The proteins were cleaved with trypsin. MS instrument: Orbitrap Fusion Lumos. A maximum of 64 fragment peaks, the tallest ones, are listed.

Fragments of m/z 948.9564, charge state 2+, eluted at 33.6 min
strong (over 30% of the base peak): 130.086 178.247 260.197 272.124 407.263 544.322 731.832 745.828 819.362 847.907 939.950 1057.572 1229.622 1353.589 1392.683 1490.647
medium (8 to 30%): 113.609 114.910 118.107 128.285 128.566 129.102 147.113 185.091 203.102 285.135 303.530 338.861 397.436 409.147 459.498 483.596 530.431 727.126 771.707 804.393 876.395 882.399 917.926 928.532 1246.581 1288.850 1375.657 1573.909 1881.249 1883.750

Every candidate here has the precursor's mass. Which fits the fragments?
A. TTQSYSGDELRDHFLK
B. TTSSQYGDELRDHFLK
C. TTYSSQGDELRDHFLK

Choose B, TTSSQYGDELRDHFLK.

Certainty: 99%
Identified fragments: 147.113 is y1, 260.197 is y2, 407.263 is y3, 544.322 is y4, 928.532 is y7, 1057.572 is y8, 1229.622 is y10, 1392.683 is y11, 804.393 is y13^2, 847.907 is y14^2, 203.102 is b2, 1353.589 is b12, 1490.647 is b13, 745.828 is b13^2, 819.362 is b14^2, 129.102 is y1-H2O, 130.086 is y1-NH3, 1375.657 is y11-NH3, 185.091 is b2-H2O, 272.124 is b3-H2O, 939.950 is parent-H2O^2, 285.135 is int. HF